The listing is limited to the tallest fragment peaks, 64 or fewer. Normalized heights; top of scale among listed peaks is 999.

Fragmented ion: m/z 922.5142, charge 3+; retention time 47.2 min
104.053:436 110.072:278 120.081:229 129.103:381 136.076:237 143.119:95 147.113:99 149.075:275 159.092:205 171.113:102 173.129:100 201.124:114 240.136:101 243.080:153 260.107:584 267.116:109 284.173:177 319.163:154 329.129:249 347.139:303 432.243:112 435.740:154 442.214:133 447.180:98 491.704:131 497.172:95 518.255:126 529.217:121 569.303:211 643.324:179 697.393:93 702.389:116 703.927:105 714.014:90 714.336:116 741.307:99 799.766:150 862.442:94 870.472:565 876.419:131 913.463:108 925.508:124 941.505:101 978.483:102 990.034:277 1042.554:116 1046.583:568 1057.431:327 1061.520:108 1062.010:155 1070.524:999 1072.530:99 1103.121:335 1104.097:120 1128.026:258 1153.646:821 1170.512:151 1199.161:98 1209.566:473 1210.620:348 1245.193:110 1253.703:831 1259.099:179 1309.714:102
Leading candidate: MQSITILENVDDIRDVLLKHIKGD [highly likely, 90%]
Modified residues: none; Theoretical neutral mass: 2764.4793 Da; Matched intensity: 44%; Bond coverage: 12 of 23; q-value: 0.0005; From protein: Flavoprotein related protein (MMP1167, Q6LY26); Organism: Methanococcus maripaludis; Precursor neutral mass: 2764.521 Da
Fragment assignments:
104.053 imm. M
110.072 imm. H
173.129 int. SI-CO
201.124 int. SI
243.080 b2-NH3
260.107 b2
319.163 y3
329.129 b3-H2O
347.139 b3
432.243 y4
442.214 b4-H2O
569.303 y5
697.393 y6
703.927 y12^2+
913.463 b16-NH3^2+
925.508 y16^2+
990.034 y17^2+
1046.583 y18^2+
1103.121 y19^2+
1153.646 y20^2+
1245.193 y22-NH3^2+
1253.703 y22^2+

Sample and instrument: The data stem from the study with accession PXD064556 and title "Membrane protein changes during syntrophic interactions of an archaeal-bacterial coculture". The study's record names Nitratidesulfovibrio vulgaris str. Hildenborough and Methanococcus maripaludis S2. The sample: treatment: monoculture; material: whole cells; medium: CCMA medium, anaerobic, 37 °C; time: stationary phase. Digestion: trypsin. The mass spectrometer used was Orbitrap Exploris 480, with HCD as the fragmentation method.